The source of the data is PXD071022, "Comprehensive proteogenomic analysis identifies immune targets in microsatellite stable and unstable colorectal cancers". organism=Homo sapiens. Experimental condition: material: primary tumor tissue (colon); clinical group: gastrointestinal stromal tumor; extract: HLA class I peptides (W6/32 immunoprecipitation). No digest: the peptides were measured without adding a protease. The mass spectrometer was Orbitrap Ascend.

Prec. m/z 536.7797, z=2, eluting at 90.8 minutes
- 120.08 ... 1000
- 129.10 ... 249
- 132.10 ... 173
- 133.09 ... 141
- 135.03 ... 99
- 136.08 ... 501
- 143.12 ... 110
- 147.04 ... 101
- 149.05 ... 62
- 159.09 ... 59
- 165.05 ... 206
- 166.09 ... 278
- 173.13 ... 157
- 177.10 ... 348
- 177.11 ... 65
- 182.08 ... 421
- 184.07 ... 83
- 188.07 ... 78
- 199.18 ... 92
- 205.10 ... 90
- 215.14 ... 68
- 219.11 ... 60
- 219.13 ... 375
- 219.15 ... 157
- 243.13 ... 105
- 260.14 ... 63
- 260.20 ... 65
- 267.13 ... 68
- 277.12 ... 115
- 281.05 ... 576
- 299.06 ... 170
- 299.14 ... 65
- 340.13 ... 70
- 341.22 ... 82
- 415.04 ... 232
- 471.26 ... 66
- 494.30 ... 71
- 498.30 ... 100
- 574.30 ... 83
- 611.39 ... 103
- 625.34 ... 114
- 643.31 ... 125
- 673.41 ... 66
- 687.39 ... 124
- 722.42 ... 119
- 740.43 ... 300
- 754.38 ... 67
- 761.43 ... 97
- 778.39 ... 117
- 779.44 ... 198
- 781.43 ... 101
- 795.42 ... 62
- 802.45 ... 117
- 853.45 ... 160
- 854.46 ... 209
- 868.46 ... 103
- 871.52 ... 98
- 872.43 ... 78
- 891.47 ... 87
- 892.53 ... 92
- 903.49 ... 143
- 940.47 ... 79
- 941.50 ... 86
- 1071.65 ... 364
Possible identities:
1) GFSGVMKALY (confident, 99%)
Formula: C50H77N11O13S
Theoretical neutral mass: 1071.5423 Da
Precursor mass error: +2.4 ppm
Cleavages seen: 6 of 9
Species: Homo sapiens
Measured neutral mass: 1071.545 Da
Peak assignments: y(1) at 182.08; y(4) at 494.30; y(5) at 625.34; y(7) at 781.43; y(8) at 868.46; b(2) at 205.10; b(8) at 778.39; b(9) at 891.47; a(2) at 177.10; Imm-F at 120.08; Imm-Y at 136.08